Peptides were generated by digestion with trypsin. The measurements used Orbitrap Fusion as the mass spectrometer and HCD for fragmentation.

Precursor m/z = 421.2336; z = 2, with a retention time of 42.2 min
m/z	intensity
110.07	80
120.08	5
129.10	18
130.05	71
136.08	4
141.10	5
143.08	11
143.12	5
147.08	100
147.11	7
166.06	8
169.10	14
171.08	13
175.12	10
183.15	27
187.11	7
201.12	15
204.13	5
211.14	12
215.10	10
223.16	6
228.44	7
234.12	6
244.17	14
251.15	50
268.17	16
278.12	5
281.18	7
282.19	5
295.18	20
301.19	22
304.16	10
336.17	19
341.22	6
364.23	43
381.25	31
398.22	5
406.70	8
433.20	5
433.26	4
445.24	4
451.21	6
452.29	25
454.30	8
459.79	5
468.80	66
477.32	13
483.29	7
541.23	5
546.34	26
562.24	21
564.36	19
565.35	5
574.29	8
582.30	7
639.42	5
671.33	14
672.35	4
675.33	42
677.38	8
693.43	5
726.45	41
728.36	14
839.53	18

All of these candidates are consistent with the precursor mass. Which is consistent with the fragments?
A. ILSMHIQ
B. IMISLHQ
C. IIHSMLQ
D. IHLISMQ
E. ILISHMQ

D fits best. How many b and y ions match? 3 for A, 2 for B, 3 for C, 5 for D and 3 for E.

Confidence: 98%
Annotated peaks: 110.07 [H immonium] | 130.05 [y1-NH3] | 147.08 [y1] | 223.16 [a2] | 251.15 [b2] | 278.12 [y2] | 364.23 [b3] | 477.32 [b4] | 546.34 [b5-H2O] | 574.29 [y5-NH3] | 677.38 [b6-H2O]